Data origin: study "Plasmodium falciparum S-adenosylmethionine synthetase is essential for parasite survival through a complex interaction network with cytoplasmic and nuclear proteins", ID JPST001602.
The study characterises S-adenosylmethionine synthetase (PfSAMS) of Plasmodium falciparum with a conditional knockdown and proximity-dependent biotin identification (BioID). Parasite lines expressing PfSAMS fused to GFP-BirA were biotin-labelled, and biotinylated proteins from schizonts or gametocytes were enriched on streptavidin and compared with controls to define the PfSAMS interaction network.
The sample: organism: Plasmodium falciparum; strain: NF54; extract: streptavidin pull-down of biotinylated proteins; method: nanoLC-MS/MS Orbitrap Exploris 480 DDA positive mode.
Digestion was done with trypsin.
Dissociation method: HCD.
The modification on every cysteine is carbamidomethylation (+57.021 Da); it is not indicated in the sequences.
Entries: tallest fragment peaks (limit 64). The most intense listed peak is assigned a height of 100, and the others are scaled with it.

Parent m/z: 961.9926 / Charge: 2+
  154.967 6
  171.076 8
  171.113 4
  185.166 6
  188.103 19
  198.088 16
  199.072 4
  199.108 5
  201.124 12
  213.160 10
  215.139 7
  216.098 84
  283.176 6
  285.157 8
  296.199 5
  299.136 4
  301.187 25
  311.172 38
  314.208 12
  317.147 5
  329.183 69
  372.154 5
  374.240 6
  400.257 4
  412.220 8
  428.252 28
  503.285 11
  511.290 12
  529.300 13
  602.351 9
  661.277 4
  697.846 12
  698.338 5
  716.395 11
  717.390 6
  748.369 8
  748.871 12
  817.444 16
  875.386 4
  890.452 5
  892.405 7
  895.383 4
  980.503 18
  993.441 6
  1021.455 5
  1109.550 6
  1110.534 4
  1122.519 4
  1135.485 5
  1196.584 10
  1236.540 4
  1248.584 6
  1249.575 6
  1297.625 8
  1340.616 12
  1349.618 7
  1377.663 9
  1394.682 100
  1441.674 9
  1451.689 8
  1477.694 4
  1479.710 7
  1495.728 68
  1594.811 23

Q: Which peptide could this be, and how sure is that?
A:
  NTLVTPTSEYTNVENIK - 0.99

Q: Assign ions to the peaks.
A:
171.113: int TP-CO
185.166: int LV-CO
188.103: a2
198.088: b2-H2O
199.072: b2-NH3
199.108: int TP
201.124: int VT
213.160: int LV
215.139: int TL
216.098: b2
296.199: int TLV-H2O
301.187: a3
311.172: b3-H2O
314.208: int TLV
329.183: b3
374.240: y3
400.257: a4
428.252: b4
503.285: y4
511.290: b5-H2O
529.300: b5
602.351: y5
697.846: y12 2+
716.395: y6
748.369: y13 2+
748.871: y13 2+ 13C
817.444: y7
980.503: y8
1109.550: y9
1196.584: y10
1297.625: y11
1377.663: y12-NH3
1394.682: y12
1495.728: y13
1594.811: y14